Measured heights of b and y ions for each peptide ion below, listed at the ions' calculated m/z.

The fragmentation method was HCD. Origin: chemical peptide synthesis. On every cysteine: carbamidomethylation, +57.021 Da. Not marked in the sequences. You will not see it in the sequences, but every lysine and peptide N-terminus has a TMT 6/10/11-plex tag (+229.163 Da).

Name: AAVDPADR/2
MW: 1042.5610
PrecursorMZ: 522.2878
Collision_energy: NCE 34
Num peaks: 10
175.119 41 y1
290.146 7 y2
301.207 7 b1
372.244 9 b2
458.236 100 y4
471.313 7 b3
586.340 89 b4
743.368 3 y7
754.430 2 b6
869.457 7 b7

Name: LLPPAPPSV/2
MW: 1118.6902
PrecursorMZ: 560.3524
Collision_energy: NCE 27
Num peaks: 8
205.118 1 y2
302.171 9 y3
343.254 4 b1
399.224 100 y4
456.338 29 b2
553.391 2 b3
664.366 2 y7
721.481 90 b5

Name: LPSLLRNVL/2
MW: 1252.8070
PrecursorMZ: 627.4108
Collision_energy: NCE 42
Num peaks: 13
132.102 3 y1
231.170 15 y2
343.254 75 b1
455.308 20 b6++
501.314 7 y4
512.329 9 b7++
527.339 18 b3
614.398 6 y5
640.423 47 b4
727.482 7 y6
753.507 16 b5
814.515 7 y7
911.567 100 y8

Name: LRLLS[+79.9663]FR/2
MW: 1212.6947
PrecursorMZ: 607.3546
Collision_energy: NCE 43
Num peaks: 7
175.119 100 y1
322.187 31 y2
343.254 29 b1
363.265 4 b4++
499.355 20 b2
612.439 7 b3
725.523 9 b4

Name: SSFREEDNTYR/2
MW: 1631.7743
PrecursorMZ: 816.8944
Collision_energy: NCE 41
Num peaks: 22
175.119 100 y1
317.202 20 b1
338.182 16 y2
404.234 18 b2
418.727 3 b5++
439.230 7 y3
483.248 6 b6++
540.762 34 b7++
551.303 13 b3
553.273 82 y4
597.783 4 b8++
615.281 4 y9++
648.307 4 b9++
668.300 13 y5
707.404 5 b4
797.342 11 y6
836.446 4 b5
926.385 16 y7
965.489 10 b6
1080.516 34 b7
1194.559 4 b8
1295.607 3 b9

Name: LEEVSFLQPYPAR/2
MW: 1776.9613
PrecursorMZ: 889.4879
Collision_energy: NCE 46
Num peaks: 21
175.119 75 y1
246.156 5 y2
343.209 35 y3
343.254 55 b1
472.297 71 b2
506.272 5 y4
601.339 100 b3
603.325 31 y5
700.408 46 b4
731.383 4 y6
787.440 71 b5
844.468 5 y7
934.508 22 b6
991.536 4 y8
1047.592 8 b7
1078.568 5 y9
1175.651 2 b8
1177.636 5 y10
1306.679 4 y11
1435.722 2 y12
1603.857 1 b12

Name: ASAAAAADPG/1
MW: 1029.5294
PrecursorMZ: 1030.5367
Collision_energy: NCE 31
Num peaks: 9
173.092 3 y2
301.207 8 b1
388.239 9 b2
459.276 17 b3
530.314 30 b4
601.351 38 b5
672.388 37 b6
743.425 22 b7
858.452 100 b8

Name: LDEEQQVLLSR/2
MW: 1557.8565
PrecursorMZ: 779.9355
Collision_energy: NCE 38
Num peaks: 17
175.119 100 y1
262.151 30 y2
343.254 48 b1
375.235 21 y3
458.281 94 b2
488.319 18 y4
587.324 36 b3
715.446 7 y6
716.366 42 b4
843.505 18 y7
844.425 30 b5
972.484 48 b6
1071.552 21 b7
1101.590 28 y9
1184.636 9 b8
1216.617 17 y10
1297.720 2 b9

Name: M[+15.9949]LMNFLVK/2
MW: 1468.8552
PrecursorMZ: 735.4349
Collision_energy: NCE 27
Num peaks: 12
376.276 100 y1
377.206 39 b1
475.344 31 y2
490.290 22 b2
588.428 29 y3
621.330 26 b3
849.540 20 y5
882.442 14 b5
980.580 24 y6
995.526 23 b6
1093.664 30 y7
1094.594 39 b7

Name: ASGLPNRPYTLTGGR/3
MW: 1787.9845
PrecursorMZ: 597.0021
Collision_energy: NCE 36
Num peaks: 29
175.119 31 y1
232.140 2 y2
289.162 7 y3
301.207 15 b1
388.239 7 b2
390.210 13 y4
432.732 7 y8++
445.261 40 b3
463.274 54 b7++
503.294 17 y5
510.783 5 y9++
511.801 2 b8++
558.345 100 b4
567.804 1 y10++
593.333 5 b9++
604.341 21 y6
616.331 11 y11++
643.856 17 b10++
655.398 1 b5
672.873 2 y12++
700.398 14 b11++
701.383 11 y13++
744.900 20 y14++
750.922 11 b12++
767.405 14 y7
769.441 13 b6
779.433 12 b13++
807.944 22 b14++
864.457 94 y8